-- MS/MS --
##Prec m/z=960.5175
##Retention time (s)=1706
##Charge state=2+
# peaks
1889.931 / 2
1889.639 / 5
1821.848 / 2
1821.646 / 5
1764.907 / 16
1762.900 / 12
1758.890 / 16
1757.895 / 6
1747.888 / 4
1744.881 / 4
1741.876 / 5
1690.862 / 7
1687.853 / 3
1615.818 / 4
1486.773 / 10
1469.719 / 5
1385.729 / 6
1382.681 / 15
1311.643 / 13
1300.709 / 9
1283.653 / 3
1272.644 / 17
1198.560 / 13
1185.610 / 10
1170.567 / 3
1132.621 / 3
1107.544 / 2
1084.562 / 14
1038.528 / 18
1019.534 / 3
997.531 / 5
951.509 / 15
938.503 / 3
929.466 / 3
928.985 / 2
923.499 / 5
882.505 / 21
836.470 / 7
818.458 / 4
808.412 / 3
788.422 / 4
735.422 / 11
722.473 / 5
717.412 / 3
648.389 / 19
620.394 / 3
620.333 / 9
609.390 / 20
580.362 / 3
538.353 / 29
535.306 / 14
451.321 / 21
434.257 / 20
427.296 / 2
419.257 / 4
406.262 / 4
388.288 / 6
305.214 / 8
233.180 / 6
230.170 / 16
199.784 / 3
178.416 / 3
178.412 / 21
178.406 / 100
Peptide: (+304.21)-ETLSTSDC(+57.02)LASK(+304.21)
Est. probability: 99%
Mods: a TMTpro tag on the N-terminus, carbamidomethylation on C8 and a TMTpro tag on K12
Chemical formula: C68[13C]14H140N16[15N]4O29S
Error: +2.0 ppm
Explained intensity: 54%
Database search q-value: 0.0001
Labelled peaks: 305.214 tag ion | 406.262 a1 | 434.257 b1 | 451.321 y1 | 535.306 b2 | 538.353 y2 | 609.390 y3 | 620.394 a3 | 648.389 b3 | 717.412 b4-H2O | 722.473 y4 | 735.422 b4 | 818.458 b5-H2O | 836.470 b5 | 882.505 y5 | 923.499 b6 | 951.509 prec-H2O^2+ | 997.531 y6 | 1038.528 b7 | 1084.562 y7 | 1170.567 a8 | 1185.610 y8 | 1198.560 b8 | 1272.644 y9 | 1283.653 a9 | 1311.643 b9 | 1382.681 b10 | 1385.729 y10 | 1469.719 b11 | 1486.773 y11

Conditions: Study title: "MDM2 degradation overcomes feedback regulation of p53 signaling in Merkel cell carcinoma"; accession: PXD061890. Source species: Homo sapiens. Proteins were proteolysed with trypsin. Instrument = Orbitrap Fusion Lumos; fragmentation = HCD.